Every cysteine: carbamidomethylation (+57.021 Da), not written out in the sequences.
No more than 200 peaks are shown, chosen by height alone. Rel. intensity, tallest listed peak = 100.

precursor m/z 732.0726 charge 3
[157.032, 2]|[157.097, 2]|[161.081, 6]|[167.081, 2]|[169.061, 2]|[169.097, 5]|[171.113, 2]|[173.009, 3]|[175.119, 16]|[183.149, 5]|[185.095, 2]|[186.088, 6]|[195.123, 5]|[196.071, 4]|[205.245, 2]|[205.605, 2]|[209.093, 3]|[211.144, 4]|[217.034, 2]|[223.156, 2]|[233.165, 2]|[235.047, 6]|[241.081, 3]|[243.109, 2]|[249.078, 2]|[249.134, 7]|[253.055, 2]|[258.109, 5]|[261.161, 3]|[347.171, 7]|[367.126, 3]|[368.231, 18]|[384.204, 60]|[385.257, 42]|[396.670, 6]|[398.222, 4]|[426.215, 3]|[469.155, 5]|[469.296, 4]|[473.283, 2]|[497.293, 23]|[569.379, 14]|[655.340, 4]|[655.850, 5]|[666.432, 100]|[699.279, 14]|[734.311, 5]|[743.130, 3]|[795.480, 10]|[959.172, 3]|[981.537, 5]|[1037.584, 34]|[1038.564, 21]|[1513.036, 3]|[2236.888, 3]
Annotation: 175.119 = y1 | 385.257 = y3 | 569.379 = y5 | 666.432 = y6 | 795.480 = y7 | 1037.584 = y10 | 384.204 = b3 | 497.293 = b4 | 368.231 = y3-NH3 | 469.296 = a4 | 169.097 = internal-PA | 171.113 = internal-IG | 183.149 = internal-LP-CO | 186.088 = internal-GQ | 211.144 = internal-LP | 233.165 = internal-FI-CO | 243.109 = internal-GGQ | 258.109 = internal-QE | 261.161 = internal-FI | 398.222 = internal-FHL
Call: VFHLPTTTFIGGQEPALPLR 0.90
PTMs: none
Molecular formula: C103H160N26O27
Monoisotopic mass: 2193.1946 Da
Precursor error: +0.6 ppm
Species: Mus musculus
Measured neutral mass: 2193.196 Da
Order not shown by the fragments: V1-H3, P5-I10, G11-Q13, A16-L17, P18-L19

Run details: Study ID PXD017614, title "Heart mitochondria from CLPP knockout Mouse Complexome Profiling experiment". The sample was obtained from Mus musculus. Experimental condition: material: heart mitochondria; extract: digitonin, BN-PAGE gel slices. Peptides were generated by digestion with trypsin. Instrument for these spectra: Q Exactive. Peaks come from MaxQuant's processed lists, in which most multiply charged fragments are given as 1+.